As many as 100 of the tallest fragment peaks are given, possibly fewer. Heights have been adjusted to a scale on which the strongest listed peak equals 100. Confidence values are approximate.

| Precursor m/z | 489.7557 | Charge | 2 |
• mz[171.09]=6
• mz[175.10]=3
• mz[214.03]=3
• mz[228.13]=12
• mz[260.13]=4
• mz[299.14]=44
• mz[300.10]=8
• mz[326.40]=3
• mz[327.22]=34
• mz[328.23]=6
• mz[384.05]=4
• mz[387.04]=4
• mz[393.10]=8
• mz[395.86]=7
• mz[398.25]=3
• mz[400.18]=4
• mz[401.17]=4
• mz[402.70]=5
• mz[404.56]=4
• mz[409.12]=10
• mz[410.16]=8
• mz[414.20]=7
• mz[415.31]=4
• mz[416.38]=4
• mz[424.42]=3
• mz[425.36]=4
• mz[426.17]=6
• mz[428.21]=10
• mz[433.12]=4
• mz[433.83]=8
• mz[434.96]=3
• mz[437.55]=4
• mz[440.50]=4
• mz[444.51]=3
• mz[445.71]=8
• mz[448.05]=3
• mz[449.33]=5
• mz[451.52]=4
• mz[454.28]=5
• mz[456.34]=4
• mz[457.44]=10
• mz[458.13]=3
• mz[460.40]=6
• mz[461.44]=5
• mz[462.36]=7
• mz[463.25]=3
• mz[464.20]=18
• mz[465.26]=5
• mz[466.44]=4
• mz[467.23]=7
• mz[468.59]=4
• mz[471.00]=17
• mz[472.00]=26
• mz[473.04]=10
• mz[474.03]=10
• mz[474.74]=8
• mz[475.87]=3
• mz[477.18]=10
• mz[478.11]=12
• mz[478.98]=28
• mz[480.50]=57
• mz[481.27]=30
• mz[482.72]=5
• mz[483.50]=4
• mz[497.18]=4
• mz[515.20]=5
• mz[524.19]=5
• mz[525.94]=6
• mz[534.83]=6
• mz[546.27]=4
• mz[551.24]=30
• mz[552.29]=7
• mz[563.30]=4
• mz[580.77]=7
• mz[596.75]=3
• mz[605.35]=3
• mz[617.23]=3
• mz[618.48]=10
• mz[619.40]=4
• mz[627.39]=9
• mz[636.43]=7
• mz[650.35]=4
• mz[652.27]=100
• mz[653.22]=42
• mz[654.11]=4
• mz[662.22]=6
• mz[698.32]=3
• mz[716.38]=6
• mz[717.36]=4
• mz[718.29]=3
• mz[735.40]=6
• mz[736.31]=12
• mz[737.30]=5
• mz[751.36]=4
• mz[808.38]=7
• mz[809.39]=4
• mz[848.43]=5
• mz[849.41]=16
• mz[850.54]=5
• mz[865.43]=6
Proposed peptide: LGGVTSAM(ox)AR
P(correct): 0.99
Next best: nothing close
Mods: oxidation on M8
Elemental formula: C39H71N13O14S
Calculated mass: 977.4964 Da
Precursor error: +0.4 ppm
Matched intensity: 43%
Bonds covered: 8 of 9
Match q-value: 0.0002
Source protein: Malic enzyme (CHLRE_06g268750v5, A0A2K3DN65)
Measured neutral mass: 977.497 Da
Residues the ladder does not order: M8-A9
Peaks accounted for: 652.27 is y6, 480.50 is precursor-H2O^2, 299.14 is a4, 653.22 is y6 iso1, 327.22 is b4, 551.24 is y5, 464.20 is y4, 228.13 is b3, 428.21 is b5, 393.10 is y3, 552.29 is y5 iso1, 808.38 is y8, 865.43 is y9, 171.09 is b2, 515.20 is b6, 465.26 is y4 iso1, 751.36 is y7, 809.39 is y8 iso1, 175.10 is y1

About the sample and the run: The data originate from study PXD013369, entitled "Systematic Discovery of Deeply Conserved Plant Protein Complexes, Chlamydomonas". Organism: Chlamydomonas reinhardtii. The sample: run type: fraction series; strain: UTEX 2337 (cell wall-less); material: whole cells; extract: nuclear extract (CelLytic PN kit); method: size exclusion fractionation (BioSep-SEC-s4000), Orbitrap Fusion; fraction: 14. The protease used was trypsin. Expect fragment mass errors of up to 0.5 m/z.